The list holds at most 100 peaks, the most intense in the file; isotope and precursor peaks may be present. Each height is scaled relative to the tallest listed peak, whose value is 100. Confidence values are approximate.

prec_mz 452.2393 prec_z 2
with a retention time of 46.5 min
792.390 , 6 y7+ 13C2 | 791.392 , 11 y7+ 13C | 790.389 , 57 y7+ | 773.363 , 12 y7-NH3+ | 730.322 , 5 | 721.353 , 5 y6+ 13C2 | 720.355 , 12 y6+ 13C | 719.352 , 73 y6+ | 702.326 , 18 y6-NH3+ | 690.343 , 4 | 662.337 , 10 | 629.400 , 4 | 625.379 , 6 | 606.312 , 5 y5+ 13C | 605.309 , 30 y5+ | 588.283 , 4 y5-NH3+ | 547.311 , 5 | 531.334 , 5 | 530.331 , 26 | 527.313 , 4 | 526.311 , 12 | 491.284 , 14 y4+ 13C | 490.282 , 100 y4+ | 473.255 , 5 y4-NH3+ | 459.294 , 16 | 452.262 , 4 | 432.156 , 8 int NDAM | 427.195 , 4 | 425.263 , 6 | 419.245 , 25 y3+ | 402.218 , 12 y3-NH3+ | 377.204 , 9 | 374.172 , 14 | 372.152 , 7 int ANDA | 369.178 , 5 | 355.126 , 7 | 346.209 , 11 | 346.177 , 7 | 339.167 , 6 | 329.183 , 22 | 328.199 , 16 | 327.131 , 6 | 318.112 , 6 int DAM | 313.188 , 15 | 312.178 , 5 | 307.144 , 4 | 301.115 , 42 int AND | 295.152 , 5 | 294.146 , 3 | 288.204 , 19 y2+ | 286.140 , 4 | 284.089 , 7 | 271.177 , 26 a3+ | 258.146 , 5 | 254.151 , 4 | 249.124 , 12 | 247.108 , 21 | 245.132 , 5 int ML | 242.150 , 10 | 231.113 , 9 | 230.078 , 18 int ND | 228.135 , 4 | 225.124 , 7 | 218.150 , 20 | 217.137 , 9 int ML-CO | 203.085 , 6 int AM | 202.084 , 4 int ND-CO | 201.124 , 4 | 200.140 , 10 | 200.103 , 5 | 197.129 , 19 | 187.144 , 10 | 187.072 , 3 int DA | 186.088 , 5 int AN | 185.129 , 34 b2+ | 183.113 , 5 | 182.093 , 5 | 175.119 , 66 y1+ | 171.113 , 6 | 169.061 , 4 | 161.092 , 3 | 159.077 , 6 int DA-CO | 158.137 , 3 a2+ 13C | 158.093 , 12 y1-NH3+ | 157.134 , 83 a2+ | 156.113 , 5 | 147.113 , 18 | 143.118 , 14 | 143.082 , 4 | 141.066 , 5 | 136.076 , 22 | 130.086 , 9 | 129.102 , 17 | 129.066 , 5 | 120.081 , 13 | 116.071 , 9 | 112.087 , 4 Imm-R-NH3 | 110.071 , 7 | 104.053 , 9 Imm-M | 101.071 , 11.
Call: LANDAMLR (prob. 99%)
Mods: none
Error: -0.4 ppm
Explained intensity: 58%
Bonds covered: 7 of 7
Measured neutral mass: 902.464 Da

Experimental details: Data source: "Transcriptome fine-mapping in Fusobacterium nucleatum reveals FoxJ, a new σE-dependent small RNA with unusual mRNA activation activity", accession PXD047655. Origin (species): Fusobacterium nucleatum subsp. nucleatum ATCC 23726. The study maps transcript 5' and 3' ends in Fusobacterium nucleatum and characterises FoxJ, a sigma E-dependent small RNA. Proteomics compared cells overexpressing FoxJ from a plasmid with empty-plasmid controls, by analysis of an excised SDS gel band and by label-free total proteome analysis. Sample details: strain: ATCC 23726; material: cells; genome: NZ_CP028109.1. The digestion used trypsin. The peptide ions were fragmented by HCD; the mass spectrometer was Orbitrap Fusion.